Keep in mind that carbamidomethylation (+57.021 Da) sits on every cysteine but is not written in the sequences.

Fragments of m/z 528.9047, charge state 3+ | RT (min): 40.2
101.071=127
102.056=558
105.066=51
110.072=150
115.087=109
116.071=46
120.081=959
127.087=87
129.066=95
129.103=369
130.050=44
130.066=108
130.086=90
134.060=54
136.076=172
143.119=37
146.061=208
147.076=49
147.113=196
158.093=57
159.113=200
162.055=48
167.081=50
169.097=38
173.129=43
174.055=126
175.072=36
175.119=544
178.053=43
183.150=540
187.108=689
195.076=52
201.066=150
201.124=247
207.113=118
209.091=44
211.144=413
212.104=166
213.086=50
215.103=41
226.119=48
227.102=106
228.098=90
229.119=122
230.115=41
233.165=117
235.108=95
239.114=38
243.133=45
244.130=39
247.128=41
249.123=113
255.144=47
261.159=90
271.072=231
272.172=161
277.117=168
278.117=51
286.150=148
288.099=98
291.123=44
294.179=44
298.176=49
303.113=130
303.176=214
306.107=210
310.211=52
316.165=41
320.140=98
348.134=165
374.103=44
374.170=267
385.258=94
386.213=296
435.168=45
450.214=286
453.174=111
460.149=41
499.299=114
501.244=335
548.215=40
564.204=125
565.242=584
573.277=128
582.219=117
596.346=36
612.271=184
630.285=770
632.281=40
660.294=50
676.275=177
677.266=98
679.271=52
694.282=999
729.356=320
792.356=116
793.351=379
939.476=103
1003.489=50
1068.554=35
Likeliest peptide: SW[Dioxidation]FEPLVEDM[Oxidation]QR
Certainty: 0.90
Lower-ranked matches: -
Calculated monoisotopic mass: 1583.6926 Da
Precursor mass error: -0.2 ppm
Protein's organism: Homo sapiens
Precursor neutral mass: 1583.692 Da
Interpreted peaks:
y1 175.119
y2 303.176
y3 450.214
y4 565.242
y5 694.282
y6 793.351
y8 1003.489
b2 306.107
b3 453.174
b4 582.219
b5 679.271
b6 792.356
y1-NH3 158.093
y2-NH3 286.150
y3-CH4SO 386.213
y4-CH4SO 501.244
y4-NH3 548.215
y5-CH4SO 630.285
y5-H2O 676.275
y6-CH4SO 729.356
b2-H2O 288.099
b3-H2O 435.168
b4-H2O 564.204
a2 278.117
int(PLV) 310.211
int(FEP) 374.170
imm(Q) 101.071
imm(E) 102.056
imm(F) 120.081

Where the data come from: The material is from Homo sapiens. Experimental condition: material: HDL from plasma; clinical group: healthy control (potential kidney donor). The digest was prepared with trypsin. Measurements were performed with Q Exactive as the instrument.